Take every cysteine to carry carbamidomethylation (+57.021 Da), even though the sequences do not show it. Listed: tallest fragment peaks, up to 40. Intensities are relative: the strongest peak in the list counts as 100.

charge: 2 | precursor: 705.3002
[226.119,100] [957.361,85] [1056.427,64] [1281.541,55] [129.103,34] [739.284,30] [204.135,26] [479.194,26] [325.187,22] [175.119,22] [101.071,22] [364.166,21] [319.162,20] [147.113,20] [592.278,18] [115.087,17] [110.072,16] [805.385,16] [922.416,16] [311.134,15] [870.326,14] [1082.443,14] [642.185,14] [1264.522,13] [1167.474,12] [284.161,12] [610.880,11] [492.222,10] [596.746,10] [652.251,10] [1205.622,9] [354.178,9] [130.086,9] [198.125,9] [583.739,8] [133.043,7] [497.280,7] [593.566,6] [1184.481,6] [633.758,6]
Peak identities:
226.119,b(3)
957.361,y(9)
1056.427,y(10)
1281.541,y(12)
129.103,y(1)-H2O
739.284,y(7)
204.135,y(2)
325.187,int(PQV)
101.071,a(2)
364.166,y(3)
147.113,y(1)
870.326,y(8)
1264.522,y(12)-NH3
492.222,y(5)
652.251,y(6)
354.178,b(4)
130.086,y(1)-NH3
198.125,a(3)
583.739,y(11)-H2O++
133.043,immonium C(cam)
1184.481,y(11)
Rank 1: GAPQVSMSCGACGK
ID confidence: confident
Calculated mass: 1408.5897 Da | Mass error: -2.8 ppm | Explained intensity: 68% | Backbone bonds with an ion: 11 of 13 | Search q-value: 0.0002 | From protein: Eukaryotic translation initiation factor 5, putative (Tb10.70.4880, Q38BW8) | Position in protein: 121-134 | Precursor neutral mass: 1408.586 Da | Residues whose order the peaks leave open: G1-A2, G10-A11

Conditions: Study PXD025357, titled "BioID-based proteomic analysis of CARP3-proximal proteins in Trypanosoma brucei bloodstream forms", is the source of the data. The sample was taken from Trypanosoma brucei. BioID streptavidin enrichment; short SDS-PAGE single band, reduction, alkylation, in-gel trypsin digest; nanoLC C18 108 min gradient on Q Exactive, positive mode, top-12 data-dependent HCD. Sample details: material: cells; time: bloodstream form. Peptides were produced with trypsin as the protease. Measurements were performed with Q Exactive as the instrument. Fragments with a clear isotope pattern were recalculated as singly charged ions.